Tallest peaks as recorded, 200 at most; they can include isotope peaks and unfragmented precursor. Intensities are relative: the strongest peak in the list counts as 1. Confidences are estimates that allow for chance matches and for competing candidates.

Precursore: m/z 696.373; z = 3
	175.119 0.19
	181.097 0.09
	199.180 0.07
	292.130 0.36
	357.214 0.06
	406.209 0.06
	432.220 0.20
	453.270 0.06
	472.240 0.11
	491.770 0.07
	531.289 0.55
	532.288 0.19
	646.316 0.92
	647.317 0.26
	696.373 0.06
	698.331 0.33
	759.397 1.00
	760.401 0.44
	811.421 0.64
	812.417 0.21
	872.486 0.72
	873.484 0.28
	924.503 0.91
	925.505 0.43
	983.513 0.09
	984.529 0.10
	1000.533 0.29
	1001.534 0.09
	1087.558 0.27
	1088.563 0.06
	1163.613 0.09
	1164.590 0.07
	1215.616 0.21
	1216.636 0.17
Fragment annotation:
mz,ion
175.119,y1+
292.130,int. YQ
357.214,b3+
406.209,b7++
432.220,y3+
453.270,int. PELL
472.240,b4+
491.770,y8-H2O++
531.289,y4+
532.288,y4+ isotope
646.316,y5+
647.317,y5+ isotope
696.373,precursor+++
698.331,b6+
759.397,y6+
760.401,y6+ isotope
811.421,b7+
872.486,y7+
873.484,y7+ isotope
924.503,b8+
925.505,b8+ isotope
983.513,y8-NH3+
1000.533,y8+
1001.534,y8+ isotope
1087.558,b9+
1088.563,b9+ isotope
1163.613,y9+
1215.616,b10+
Proposed sequence: KDIDPELLYQLIDVQER (confidence 0.99)
Chemical formula: C93H151N23O31
Theoretical neutral mass: 2086.0946 Da
Cleavages seen: 12 of 16
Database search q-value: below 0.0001
Protein match: histidine kinase (RAM_07475, A0A9R0NSU0)
Order not fixed by the main ion series: K1-I3, P5-E6, Q15-E16

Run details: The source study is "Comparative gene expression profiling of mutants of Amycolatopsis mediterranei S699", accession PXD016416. The sample material stems from Amycolatopsis mediterranei S699. Experimental condition: material: cells. Protease: trypsin. Instrument of acquisition: Q Exactive.